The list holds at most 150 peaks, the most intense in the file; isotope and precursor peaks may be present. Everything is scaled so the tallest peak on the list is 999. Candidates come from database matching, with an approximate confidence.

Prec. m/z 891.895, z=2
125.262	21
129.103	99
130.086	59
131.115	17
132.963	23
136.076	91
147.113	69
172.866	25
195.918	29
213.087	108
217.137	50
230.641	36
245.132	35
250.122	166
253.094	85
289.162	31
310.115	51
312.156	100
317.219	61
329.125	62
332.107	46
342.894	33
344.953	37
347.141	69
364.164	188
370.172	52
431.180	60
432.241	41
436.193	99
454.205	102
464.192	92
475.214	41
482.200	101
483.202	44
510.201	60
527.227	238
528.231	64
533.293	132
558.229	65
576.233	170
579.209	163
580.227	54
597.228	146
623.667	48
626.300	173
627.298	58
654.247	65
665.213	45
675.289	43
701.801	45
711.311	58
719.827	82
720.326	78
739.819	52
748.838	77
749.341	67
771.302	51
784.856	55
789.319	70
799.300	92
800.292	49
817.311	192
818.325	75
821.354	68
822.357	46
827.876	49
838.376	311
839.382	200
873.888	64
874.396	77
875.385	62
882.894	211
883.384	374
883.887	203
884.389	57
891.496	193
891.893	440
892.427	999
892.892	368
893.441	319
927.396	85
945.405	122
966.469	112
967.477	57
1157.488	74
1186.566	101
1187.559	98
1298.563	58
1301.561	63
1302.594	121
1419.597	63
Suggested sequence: ESAGHDGYKPDVYNCK [almost certain]
PTMs: none | Calculated mass: 1781.7679 Da | Matched intensity: 57% | Cleavages seen: 11 of 15 | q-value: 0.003 | Precursor neutral mass: 1781.775 Da | Stretches of unproven order: E1-G4, P10-D11
Assignments: 129.103 (y1-H2O), 130.086 (y1-NH3), 136.076 (Imm-Y), 147.113 (y1), 213.087 (internal-PD), 250.122 (y2), 253.094 (internal-HD), 310.115 (internal-GHD), 312.156 (internal-PDV), 347.141 (y3-NH3), 364.164 (y3), 454.205 (a5), 464.192 (b5-H2O), 482.200 (b5), 483.202 (b5 isotope), 510.201 (y4-NH3), 527.227 (y4), 528.231 (y4 isotope), 579.209 (b6-H2O), 597.228 (b6), 626.300 (y5), 627.298 (y5 isotope), 654.247 (b7), 701.801 (b13-NH3^2+), 711.311 (y12-NH3^2+), 719.827 (y12^2+), 720.326 (y12^2+ isotope), 739.819 (y13-NH3^2+), 789.319 (a8), 799.300 (b8-H2O), 817.311 (b8), 821.354 (y7-NH3), 822.357 (y7-NH3 isotope), 838.376 (y7), 839.382 (y7 isotope), 882.894 (precursor-H2O^2+), 883.384 (precursor-NH3^2+), 883.887 (precursor-NH3^2+ isotope), 884.389 (precursor-NH3^2+ 2nd isotope), 891.893 (precursor^2+), 927.396 (b9-H2O), 945.405 (b9), 966.469 (y8), 967.477 (y8 isotope), 1157.488 (b11), 1186.566 (y10), 1187.559 (y10 isotope)

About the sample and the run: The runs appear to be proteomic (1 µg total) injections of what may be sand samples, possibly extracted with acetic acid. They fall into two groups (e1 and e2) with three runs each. Enzyme used for proteolysis: trypsin. Precursors were fragmented using HCD.